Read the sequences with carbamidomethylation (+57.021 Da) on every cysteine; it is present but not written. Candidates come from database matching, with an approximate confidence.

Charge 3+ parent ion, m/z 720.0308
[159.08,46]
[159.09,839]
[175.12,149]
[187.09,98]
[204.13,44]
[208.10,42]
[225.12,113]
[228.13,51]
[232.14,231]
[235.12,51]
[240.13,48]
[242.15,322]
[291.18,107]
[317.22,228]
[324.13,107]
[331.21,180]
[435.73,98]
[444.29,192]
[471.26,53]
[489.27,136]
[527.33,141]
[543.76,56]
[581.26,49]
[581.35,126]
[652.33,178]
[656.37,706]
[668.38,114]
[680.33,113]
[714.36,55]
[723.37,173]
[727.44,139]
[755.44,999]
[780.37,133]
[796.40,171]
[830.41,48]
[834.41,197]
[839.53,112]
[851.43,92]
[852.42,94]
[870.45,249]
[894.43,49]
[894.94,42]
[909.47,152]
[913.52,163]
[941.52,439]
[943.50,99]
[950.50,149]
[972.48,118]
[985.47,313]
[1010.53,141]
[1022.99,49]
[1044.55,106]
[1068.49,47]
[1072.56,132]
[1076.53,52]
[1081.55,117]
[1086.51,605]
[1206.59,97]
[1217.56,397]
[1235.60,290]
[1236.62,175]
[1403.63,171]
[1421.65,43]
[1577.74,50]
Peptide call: RITGVEVWMTDDSSHLVGR
Chance of being right: 0.99
Could also be: none
Mods: none; Elemental formula: C92H148N28O30S; Monoisotopic mass: 2157.0637 Da; Mass error: +3.2 ppm; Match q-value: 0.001; Protein: Jacalin-type lectin domain-containing protein (DPMN_032081, A0A9D4M163); Organism: Dreissena polymorpha; Specificity: one end was not made by the enzyme; Order not shown by the fragments: R1-T3, G4-V5, D12-S13
Assigned peaks: y1 at 175.12; y2 at 232.14; y3 at 331.21; y4 at 444.29; y5 at 581.35; y5++ at 291.18; y6 at 668.38; y8 at 870.45; y8++ at 435.73; y9 at 985.47; y10 at 1086.51; y10++ at 543.76; y11 at 1217.56; y12 at 1403.63; y16++ at 894.43; b5 at 527.33; b6 at 656.37; b7 at 755.44; b8 at 941.52; b8++ at 471.26; b9 at 1072.56; b14 at 1577.74; b14-H2O++ at 780.37; a7 at 727.44; a8 at 913.52; parent-NH3+++ at 714.36; int(TG) at 159.08; imm. W at 159.09

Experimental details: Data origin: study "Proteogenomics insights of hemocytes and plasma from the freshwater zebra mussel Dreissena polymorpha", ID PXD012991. Origin (species): Dreissena polymorpha. Proteolytic enzyme: trypsin. Mass spectrometer: Q Exactive.